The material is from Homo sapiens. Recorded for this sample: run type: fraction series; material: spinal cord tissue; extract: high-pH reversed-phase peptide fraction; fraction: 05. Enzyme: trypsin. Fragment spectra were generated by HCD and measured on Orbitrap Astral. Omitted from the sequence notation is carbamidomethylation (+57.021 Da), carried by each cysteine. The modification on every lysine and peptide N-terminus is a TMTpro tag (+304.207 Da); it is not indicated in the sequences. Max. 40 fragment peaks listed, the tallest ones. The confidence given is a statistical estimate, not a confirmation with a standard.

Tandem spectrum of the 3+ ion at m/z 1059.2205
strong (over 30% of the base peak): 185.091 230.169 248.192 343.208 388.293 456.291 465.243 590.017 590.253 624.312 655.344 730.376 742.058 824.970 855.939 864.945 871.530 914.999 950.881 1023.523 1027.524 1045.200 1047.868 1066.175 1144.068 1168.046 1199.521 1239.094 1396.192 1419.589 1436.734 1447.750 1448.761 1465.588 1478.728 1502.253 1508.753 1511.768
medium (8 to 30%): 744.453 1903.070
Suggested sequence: CEDCQSLVKPDIVFFGESLPAR, 90%
Modified residues: only the fixed ones
Explained intensity: 31%
Bonds covered: 6 of 21
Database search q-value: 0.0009
Protein's organism: Homo sapiens
Observed mass: 3174.640 Da
Explained peaks: y13 13C = 1448.76, b9^2+ = 864.95, b12^2+ = 1027.52, y13 = 1447.75, y6-17 = 655.34, y4 = 456.29, b9-18^2+ = 855.94, y3 = 343.21, y9 = 1023.52, b1 = 465.24, int VKPD = 744.45